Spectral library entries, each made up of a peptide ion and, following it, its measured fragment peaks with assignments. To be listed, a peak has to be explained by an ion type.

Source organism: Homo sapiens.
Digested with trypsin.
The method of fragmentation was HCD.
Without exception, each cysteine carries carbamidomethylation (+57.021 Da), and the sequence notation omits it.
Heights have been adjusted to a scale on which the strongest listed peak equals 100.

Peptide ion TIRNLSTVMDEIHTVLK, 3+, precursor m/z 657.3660
147.113 [20] "y1"
187.145 [18] "a2"
460.313 [25] "y4"
543.290 [17] "y9^2"
597.372 [36] "y5"
685.401 [35] "b6"
710.456 [20] "y6"
768.436 [59] "b7-18"
786.449 [100] "b7"
797.414 [15] "b14-18^2"
839.499 [20] "y7"
847.443 [18] "b15-17^2"
857.518 [22] "a8"
885.517 [84] "b8"
954.528 [88] "y8"
1016.562 [15] "b9"
1085.563 [84] "y9"
1131.586 [23] "b10"
1184.624 [15] "y10"
1260.622 [37] "b11"
Confidence: almost certain

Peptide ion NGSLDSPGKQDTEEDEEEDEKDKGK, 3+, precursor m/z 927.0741
129.102 [44] "y1-18"
144.077 [25] "a2"
172.072 [74] "b2"
204.134 [26] "y2"
241.093 [90] "b3-18"
242.078 [24] "b3-17"
259.104 [87] "b3"
283.177 [59] "int(PGK)"
332.230 [49] "y3"
354.178 [45] "b4-18"
373.172 [23] "int(DEK)"
447.257 [30] "y4"
487.216 [27] "b5"
526.263 [28] "int(PGKQD)"
550.256 [25] "b11^2"
575.351 [29] "y5"
704.398 [46] "y6"
819.428 [35] "y7"
948.470 [33] "y8"
1045.955 [27] "y18-18^2"
1054.964 [29] "y18^2"
1077.511 [43] "y9"
1094.484 [32] "y19-18^2"
1103.488 [100] "y19^2"
1137.996 [25] "y20-18^2"
1147.002 [57] "y20^2"
1195.510 [32] "y21-18^2"
1206.551 [44] "y10"
1252.066 [22] "y22-18^2"
1321.583 [33] "y11"
1450.625 [42] "y12"
1573.681 [21] "b15"
Confidence: almost certain